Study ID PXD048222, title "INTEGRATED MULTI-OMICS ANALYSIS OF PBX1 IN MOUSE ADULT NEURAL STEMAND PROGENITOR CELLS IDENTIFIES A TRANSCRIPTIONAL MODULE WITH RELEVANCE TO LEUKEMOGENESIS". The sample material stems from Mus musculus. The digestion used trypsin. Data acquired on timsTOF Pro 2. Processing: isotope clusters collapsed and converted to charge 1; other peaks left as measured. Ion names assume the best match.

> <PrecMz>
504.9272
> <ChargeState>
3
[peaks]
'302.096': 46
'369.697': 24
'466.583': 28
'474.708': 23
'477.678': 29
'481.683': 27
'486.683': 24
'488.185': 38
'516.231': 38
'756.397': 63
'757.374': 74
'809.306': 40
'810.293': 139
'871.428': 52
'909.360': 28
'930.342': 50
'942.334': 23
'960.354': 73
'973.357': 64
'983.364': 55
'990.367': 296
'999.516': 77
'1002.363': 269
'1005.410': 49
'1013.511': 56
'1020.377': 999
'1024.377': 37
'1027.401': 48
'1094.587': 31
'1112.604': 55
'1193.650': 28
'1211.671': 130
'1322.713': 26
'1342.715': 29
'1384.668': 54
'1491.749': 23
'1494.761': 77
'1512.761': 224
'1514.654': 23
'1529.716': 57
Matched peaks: y6 = 756.40, y7 = 871.43, y8 = 999.52, y9 = 1112.60, y10 = 1211.67, y12^3 = 466.58, b3 = 302.10, b7 = 757.37, y6-18^2 = 369.70, y9-18 = 1094.59, y10-18 = 1193.65, y11-18 = 1322.71, p = 1512.76
Proposed peptide: DGEVIKDSKQEHK
Estimated probability: 0.90
Calculated mass: 1511.7580 Da
Explained intensity: 24%
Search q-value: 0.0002
From protein: Glial fibrillary acidic protein (Gfap, P03995)
Neutral mass: 1511.760 Da
Order not shown by the fragments: G2-E3, S8-K13